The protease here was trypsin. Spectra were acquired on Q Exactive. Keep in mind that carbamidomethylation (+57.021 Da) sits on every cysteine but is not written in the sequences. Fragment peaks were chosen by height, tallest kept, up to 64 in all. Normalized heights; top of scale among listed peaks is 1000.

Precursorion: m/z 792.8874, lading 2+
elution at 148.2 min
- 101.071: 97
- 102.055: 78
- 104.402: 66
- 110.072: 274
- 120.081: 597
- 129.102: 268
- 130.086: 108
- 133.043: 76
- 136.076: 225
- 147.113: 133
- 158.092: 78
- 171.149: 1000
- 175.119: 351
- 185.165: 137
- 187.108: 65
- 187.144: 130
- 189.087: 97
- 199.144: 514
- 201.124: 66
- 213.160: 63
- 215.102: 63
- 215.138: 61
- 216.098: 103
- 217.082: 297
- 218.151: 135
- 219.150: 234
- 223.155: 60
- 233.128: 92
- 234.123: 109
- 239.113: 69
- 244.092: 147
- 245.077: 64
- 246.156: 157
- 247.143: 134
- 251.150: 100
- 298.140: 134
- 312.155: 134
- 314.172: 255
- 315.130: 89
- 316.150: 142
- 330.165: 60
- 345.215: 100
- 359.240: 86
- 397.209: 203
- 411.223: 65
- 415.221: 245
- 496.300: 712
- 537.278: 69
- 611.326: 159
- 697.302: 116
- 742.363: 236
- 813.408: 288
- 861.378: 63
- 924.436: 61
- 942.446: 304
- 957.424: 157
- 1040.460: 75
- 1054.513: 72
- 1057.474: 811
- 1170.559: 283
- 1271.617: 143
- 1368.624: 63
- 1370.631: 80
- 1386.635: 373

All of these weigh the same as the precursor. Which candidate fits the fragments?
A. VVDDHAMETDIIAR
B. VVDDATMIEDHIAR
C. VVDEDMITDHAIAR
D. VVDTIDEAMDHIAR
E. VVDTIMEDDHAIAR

It is D, VVDTIDEAMDHIAR.

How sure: 99%
Assigned peaks: E immonium at 102.055 | H immonium at 110.072 | y1-NH3 at 158.092 | a2 at 171.149 | y1 at 175.119 | VD-CO internal at 187.108 | TI-CO internal at 187.144 | DT-CO internal at 189.087 | b2 at 199.144 | VD internal at 215.102 | TI internal at 215.138 | DT internal at 217.082 | HI-CO internal at 223.155 | DE internal at 245.077 | y2 at 246.156 | HI internal at 251.150 | VDT-H2O internal at 298.140 | DTI-H2O internal at 312.155 | b3 at 314.172 | VDT internal at 316.150 | DTI internal at 330.165 | y3 at 359.240 | b4-H2O at 397.209 | b4 at 415.221 | y4 at 496.300 | y5 at 611.326 | y6 at 742.363 | y7 at 813.408 | y8-H2O at 924.436 | y8 at 942.446 | y9 at 1057.474 | y10 at 1170.559 | y11 at 1271.617 | y12-H2O at 1368.624 | y12 at 1386.635